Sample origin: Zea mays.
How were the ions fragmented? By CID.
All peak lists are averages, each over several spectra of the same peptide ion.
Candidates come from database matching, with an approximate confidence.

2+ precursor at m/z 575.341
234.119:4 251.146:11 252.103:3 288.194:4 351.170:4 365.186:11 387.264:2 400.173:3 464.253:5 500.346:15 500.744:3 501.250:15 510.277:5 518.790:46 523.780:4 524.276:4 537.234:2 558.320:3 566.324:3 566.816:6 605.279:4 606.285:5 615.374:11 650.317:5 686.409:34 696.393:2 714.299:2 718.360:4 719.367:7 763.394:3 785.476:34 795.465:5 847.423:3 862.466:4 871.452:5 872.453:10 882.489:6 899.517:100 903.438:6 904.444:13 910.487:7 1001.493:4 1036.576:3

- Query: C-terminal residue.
  Arginine (R).

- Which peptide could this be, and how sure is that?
  IHNVADIVLR (99%)

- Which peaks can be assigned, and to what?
  y2 +LR = 288.194, y3 +V = 387.264, y4 +I = 500.346, y5 +D = 615.374, y6 +A = 686.409, y7 +V = 785.476, y8 +N = 899.517, y9 +H = 1036.576, y9^2 = 518.790, b2 +IH = 251.146, b3 +N = 365.186, b4 +V = 464.253, b6 +AD = 650.317, b7 +I = 763.394, b8 +V = 862.466, y8-NH3 = 882.489, y9-NH3^2 = 510.277, precursor-H2O^2 = 566.324, precursor-NH3^2 = 566.816, int(HN) = 252.103, int(HNV) = 351.170, int(NVAD) = 400.173

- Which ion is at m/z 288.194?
  m/z 288.194 is assigned as y2, that is, the last 2 residues (LR), charge 1+.

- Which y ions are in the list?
  y2, y3, y4, y5, y6, y7, y8 and y9.

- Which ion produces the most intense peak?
  That's y8 at m/z 899.517, in other words the last 8 residues (NVADIVLR), charge 1+.